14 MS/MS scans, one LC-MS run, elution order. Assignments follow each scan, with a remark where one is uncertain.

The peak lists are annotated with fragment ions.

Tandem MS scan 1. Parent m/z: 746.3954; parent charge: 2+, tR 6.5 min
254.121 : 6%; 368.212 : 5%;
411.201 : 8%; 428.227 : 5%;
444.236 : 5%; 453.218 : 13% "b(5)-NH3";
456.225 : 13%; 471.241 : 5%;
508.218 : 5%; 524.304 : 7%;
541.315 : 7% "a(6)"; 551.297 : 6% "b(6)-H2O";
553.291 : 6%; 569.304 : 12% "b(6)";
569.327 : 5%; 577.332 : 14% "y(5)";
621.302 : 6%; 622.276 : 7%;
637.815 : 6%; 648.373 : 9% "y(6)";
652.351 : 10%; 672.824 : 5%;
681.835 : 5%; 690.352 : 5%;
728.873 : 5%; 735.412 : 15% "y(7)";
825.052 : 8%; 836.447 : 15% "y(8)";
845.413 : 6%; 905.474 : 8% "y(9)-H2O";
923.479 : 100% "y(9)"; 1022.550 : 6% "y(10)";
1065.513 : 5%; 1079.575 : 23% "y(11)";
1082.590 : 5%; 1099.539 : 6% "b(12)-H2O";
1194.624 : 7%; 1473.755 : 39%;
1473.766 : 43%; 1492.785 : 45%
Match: IGQNGVSTSATTSLR
Certainty: 0.99
Monoisotopic mass: 1490.7689 Da; Backbone bonds with an ion: 7 of 14; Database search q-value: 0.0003; Stretches of unproven order: I1-N4, T11-R15

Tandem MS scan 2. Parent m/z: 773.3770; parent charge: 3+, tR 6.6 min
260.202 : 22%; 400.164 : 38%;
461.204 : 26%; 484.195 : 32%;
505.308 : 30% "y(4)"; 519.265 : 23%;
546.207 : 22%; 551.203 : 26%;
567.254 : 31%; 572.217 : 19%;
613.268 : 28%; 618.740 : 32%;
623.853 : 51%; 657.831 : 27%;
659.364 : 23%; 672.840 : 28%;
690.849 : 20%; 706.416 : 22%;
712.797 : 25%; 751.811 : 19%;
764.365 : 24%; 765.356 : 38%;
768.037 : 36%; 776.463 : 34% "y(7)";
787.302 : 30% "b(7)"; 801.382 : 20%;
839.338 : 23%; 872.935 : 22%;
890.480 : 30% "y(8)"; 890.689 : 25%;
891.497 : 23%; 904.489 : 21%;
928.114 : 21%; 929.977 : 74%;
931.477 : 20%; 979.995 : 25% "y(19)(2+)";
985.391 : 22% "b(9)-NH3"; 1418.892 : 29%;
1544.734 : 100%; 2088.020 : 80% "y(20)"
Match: TEETPNDNTANAGINASITEKK
Certainty: 0.90
Monoisotopic mass: 2317.1034 Da; Backbone bonds with an ion: 6 of 21; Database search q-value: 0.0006; Stretches of unproven order: T1-E2, T4-D7, N8-I14, A16-I18, T19-K22

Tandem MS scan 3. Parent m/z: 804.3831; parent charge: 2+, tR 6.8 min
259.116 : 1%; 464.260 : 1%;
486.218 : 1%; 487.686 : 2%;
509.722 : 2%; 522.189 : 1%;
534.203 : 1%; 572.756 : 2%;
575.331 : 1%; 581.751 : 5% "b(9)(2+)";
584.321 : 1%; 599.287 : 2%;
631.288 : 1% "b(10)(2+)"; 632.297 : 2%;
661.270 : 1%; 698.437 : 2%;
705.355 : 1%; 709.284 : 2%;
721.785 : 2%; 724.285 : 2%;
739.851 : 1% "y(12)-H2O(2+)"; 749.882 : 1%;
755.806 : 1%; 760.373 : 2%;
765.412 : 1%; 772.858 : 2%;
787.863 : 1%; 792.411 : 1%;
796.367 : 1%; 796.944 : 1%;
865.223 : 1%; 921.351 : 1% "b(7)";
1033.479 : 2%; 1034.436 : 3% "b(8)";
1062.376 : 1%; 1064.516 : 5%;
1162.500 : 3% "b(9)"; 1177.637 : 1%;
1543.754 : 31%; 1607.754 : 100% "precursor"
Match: [-17.0265]-QNRYDM[+15.9949]NIQVEAK
Certainty: 0.90
Monoisotopic mass: 1606.7410 Da; Backbone bonds with an ion: 4 of 12; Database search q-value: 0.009; Stretches of unproven order: Q1-N7, E11-K13

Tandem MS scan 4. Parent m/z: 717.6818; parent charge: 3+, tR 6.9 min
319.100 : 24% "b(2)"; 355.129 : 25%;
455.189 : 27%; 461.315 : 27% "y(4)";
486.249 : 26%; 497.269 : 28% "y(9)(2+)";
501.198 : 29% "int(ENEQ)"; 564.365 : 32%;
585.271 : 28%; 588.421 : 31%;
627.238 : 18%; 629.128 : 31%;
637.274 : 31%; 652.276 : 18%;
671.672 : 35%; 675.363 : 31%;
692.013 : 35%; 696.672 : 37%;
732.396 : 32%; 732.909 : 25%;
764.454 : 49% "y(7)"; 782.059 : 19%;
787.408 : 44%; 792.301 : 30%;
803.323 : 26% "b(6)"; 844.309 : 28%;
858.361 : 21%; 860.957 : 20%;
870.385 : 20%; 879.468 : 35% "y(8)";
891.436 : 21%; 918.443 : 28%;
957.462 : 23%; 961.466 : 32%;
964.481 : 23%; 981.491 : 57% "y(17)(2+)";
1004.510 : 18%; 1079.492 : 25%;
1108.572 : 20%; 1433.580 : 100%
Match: [+42.0106]-M[+15.9949]ENEQIIQNNDTTTSVKK
Certainty: 0.90
Monoisotopic mass: 2150.0161 Da; Backbone bonds with an ion: 7 of 17; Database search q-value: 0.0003; Stretches of unproven order: N3-I6, I7-N9, S15-K18

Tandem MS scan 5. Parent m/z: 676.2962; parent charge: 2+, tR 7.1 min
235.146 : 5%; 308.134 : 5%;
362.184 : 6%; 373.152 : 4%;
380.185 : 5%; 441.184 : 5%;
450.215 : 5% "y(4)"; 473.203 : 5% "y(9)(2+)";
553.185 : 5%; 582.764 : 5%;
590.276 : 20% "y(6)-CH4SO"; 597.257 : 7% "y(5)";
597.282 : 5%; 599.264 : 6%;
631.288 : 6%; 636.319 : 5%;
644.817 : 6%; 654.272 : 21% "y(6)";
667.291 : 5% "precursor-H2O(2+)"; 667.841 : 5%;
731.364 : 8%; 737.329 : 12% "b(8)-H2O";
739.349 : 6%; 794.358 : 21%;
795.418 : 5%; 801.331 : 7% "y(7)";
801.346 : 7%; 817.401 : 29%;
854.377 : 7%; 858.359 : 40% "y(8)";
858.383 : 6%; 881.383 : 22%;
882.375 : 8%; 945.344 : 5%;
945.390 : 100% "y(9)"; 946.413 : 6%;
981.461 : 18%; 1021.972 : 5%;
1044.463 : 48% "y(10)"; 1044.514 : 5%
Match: SGYVSGFGM[+15.9949]AM[+15.9949]GR
Certainty: 0.99
Monoisotopic mass: 1350.5697 Da; Backbone bonds with an ion: 7 of 12; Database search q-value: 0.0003; Stretches of unproven order: S1-Y3, A10-R13

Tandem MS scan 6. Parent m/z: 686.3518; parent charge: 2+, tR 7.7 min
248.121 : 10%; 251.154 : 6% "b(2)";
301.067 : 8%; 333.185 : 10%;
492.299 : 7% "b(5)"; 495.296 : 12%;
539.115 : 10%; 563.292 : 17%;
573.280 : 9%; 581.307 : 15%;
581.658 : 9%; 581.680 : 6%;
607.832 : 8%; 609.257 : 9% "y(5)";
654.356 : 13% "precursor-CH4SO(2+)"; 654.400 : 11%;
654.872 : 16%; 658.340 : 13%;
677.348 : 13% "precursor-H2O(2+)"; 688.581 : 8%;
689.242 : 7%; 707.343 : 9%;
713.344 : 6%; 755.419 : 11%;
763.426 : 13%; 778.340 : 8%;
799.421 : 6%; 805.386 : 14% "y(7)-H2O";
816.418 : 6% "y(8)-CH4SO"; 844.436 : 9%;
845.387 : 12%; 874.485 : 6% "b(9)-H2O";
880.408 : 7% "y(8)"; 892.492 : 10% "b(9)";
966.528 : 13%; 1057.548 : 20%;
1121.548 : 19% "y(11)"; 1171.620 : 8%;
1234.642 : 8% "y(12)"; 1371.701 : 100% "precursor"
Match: HLAGLGLTEAM[+15.9949]DK
Certainty: 0.90
Monoisotopic mass: 1370.6864 Da; Backbone bonds with an ion: 5 of 12; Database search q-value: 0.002; Stretches of unproven order: A3-L5, G6-T8, A10-K13

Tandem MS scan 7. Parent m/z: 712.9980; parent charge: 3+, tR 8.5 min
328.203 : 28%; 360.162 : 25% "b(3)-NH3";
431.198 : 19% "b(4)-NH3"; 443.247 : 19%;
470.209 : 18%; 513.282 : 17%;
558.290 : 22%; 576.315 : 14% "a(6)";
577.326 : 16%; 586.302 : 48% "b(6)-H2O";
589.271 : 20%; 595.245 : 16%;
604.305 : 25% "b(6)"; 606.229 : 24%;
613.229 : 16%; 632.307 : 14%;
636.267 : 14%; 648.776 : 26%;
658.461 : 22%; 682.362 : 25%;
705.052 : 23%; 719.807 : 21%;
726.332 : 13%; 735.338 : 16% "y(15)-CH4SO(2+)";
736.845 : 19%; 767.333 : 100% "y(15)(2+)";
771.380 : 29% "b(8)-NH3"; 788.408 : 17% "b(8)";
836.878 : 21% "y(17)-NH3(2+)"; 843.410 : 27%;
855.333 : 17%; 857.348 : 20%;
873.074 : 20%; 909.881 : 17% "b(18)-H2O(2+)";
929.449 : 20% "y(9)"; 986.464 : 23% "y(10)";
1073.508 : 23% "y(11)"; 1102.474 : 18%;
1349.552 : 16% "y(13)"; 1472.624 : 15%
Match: QTFAGVPSM[+15.9949]ESGSGEAFHPGK
Certainty: 0.90
Monoisotopic mass: 2135.9582 Da; Backbone bonds with an ion: 5 of 20; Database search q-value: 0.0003; Stretches of unproven order: Q1-V6, P7-S8, M9-E10, S13-K21

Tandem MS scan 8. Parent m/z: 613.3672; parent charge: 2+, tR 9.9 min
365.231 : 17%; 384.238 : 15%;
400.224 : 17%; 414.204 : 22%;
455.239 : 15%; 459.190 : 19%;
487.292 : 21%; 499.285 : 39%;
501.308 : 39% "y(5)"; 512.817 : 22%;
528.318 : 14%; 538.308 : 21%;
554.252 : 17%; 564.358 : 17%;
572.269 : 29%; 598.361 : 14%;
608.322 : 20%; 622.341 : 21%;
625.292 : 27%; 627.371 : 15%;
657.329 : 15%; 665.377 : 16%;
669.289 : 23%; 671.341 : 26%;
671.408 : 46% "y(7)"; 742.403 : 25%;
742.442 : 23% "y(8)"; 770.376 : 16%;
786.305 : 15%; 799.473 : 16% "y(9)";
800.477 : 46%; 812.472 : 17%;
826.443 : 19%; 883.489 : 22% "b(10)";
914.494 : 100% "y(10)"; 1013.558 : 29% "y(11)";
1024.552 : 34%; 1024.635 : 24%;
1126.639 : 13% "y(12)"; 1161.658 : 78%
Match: VIVDGAGITGVPK
Certainty: 0.99
Monoisotopic mass: 1224.7078 Da; Backbone bonds with an ion: 8 of 12; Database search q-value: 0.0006; Stretches of unproven order: G7-I8, T9-G10, V11-K13

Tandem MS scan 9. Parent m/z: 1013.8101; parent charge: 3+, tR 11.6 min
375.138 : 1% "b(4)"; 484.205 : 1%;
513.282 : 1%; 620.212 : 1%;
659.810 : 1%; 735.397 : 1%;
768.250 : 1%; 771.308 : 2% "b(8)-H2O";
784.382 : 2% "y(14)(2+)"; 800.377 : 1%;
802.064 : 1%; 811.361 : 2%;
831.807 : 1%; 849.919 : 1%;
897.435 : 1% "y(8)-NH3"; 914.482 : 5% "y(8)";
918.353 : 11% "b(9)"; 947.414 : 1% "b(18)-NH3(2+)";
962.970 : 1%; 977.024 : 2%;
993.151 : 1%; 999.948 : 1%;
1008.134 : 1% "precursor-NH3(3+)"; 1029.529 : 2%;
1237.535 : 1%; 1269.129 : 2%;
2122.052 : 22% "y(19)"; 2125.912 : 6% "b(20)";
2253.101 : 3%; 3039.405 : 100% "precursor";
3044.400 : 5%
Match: GMADEDGLEPTIDKPPEDSQPLEM[+15.9949]VGPR
Certainty: 0.60

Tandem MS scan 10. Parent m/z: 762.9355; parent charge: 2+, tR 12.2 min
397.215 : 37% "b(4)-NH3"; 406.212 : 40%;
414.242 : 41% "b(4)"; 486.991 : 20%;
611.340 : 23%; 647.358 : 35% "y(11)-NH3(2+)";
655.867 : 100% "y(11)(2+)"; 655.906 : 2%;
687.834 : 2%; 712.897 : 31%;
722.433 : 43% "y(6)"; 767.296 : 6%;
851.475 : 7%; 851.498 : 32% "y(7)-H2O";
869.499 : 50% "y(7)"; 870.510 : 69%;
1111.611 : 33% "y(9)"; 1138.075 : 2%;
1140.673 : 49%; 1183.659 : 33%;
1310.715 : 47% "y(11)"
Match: TLQALEFHTVPLR
Certainty: 0.90
Monoisotopic mass: 1523.8460 Da; Backbone bonds with an ion: 4 of 12; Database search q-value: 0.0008; Stretches of unproven order: T1-L2, Q3-A4, L5-E6, H8-R13

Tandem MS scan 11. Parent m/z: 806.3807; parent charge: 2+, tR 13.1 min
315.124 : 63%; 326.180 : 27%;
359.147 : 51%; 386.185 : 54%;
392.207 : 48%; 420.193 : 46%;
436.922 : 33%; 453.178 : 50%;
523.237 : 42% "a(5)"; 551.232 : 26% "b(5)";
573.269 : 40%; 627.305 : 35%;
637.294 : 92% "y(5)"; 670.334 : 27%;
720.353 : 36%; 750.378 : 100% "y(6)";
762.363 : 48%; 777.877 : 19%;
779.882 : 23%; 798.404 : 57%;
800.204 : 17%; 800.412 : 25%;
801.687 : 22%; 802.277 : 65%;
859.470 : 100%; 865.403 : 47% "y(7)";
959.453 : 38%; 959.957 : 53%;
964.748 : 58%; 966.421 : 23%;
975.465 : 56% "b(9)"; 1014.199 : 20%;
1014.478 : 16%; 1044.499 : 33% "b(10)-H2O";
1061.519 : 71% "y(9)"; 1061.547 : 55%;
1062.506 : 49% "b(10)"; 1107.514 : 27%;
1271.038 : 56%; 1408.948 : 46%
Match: MASNFPVDLSDYPR
Certainty: 0.90
Monoisotopic mass: 1610.7399 Da; Backbone bonds with an ion: 5 of 13; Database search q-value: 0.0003; Stretches of unproven order: M1-F5, P6-V7, D11-R14

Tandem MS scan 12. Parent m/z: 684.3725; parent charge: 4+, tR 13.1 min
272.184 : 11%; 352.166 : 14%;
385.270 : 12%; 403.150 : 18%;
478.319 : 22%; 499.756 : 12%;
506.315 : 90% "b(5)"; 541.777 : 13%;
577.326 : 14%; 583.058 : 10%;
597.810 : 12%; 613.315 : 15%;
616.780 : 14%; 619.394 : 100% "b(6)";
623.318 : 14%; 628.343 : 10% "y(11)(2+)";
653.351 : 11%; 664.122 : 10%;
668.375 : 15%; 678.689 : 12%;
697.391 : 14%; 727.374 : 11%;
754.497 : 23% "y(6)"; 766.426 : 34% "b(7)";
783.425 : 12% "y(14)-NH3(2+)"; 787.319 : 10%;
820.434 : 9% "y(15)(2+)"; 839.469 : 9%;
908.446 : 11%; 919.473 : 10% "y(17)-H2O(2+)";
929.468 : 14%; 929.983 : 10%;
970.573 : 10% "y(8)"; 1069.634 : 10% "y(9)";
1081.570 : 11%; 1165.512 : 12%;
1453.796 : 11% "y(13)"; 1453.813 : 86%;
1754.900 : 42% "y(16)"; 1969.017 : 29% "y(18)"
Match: HAAILIM[+15.9949]LTDGEPTEGVTDRPQILK
Certainty: 0.90
Monoisotopic mass: 2733.4371 Da; Backbone bonds with an ion: 10 of 24; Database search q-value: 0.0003; Stretches of unproven order: H1-L5, L8-T9, G11-E12, P13-T14, E15-G16, T18-D19, R20-K25

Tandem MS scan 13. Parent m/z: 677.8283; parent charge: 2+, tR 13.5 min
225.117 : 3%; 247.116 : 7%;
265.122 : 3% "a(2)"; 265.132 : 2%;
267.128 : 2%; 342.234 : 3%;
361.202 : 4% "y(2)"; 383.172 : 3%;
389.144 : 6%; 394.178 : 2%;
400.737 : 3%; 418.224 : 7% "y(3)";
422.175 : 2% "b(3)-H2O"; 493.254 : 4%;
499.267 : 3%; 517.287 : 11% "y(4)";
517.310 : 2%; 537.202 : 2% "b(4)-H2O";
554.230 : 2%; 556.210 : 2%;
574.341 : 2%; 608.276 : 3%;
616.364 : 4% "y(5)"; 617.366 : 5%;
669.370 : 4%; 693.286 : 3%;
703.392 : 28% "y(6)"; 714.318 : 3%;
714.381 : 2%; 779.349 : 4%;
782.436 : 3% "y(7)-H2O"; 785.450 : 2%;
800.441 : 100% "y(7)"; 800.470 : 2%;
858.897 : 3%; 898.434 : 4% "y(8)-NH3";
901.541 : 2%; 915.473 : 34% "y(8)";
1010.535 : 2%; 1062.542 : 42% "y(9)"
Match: EYFDPSVVGWR
Certainty: 0.99
Monoisotopic mass: 1353.6354 Da; Backbone bonds with an ion: 8 of 10; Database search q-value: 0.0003; Stretches of unproven order: E1-Y2, W10-R11

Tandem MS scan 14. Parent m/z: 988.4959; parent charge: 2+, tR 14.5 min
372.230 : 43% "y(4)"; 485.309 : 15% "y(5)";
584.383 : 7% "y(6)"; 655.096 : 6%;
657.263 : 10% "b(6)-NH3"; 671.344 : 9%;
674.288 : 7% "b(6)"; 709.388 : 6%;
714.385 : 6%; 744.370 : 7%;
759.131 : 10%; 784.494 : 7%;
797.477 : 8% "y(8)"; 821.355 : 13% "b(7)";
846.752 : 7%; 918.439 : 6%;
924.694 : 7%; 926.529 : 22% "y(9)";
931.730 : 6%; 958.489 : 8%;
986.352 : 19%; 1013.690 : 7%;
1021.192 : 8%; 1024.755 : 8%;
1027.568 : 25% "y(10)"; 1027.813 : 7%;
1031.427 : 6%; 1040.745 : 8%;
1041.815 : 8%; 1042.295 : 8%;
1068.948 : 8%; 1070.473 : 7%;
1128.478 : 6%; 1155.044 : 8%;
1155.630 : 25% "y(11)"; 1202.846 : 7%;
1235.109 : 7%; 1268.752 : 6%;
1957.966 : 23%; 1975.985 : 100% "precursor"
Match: ALDMENFQTEVNVLPGAK
Certainty: 0.90
Monoisotopic mass: 1974.9721 Da; Backbone bonds with an ion: 8 of 17; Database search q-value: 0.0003; Stretches of unproven order: A1-N6, V11-N12, P15-K18

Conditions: The digest was prepared with trypsin.